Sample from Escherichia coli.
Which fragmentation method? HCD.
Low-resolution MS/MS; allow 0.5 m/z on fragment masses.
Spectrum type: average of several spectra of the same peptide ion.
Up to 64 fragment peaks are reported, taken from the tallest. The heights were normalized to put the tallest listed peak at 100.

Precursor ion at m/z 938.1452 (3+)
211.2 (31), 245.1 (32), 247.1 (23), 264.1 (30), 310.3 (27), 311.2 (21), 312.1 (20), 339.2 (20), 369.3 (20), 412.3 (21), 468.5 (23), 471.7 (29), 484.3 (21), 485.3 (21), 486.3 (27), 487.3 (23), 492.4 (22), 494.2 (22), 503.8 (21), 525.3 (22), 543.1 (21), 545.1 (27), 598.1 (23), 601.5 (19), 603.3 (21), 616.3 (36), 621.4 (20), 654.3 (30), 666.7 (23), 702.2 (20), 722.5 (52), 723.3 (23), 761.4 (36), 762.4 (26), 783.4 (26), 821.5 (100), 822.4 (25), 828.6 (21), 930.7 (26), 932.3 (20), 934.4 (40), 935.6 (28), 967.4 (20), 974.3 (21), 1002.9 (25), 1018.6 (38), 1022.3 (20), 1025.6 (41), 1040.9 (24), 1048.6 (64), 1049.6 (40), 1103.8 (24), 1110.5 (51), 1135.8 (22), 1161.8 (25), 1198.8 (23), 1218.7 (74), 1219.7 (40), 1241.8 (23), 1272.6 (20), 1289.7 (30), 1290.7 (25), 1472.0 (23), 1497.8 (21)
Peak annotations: 264.1 is b3-H2O+, 369.3 is b4+, 492.4 is y4+, 603.3 is y5-H2O+, 621.4 is y5+, 722.5 is y6+, 723.3 is y6+ isotope, 821.5 is y7+, 822.4 is y7+ isotope, 932.3 is precursor-H2O+++, 934.4 is y8+, 935.6 is y8+ isotope, 1048.6 is y9+, 1049.6 is y9+ isotope, 1161.8 is y10+, 1218.7 is y11+, 1219.7 is y11+ isotope, 1289.7 is y12+, 1290.7 is y12+ isotope
Putative peptide: IAPSINIEELDEQAAGLNIVTETTDR
Confidence in the match: probable
Alternative assignments: none found
PTMs: none
Elemental formula: C119H198N32O46
Source protein: 3-oxoacyl-[acyl-carrier-protein] synthase 1 (fabB, P0A953)
Location: 355-380
Residues the ladder does not order: I1-S4, I5-A14, T23-R26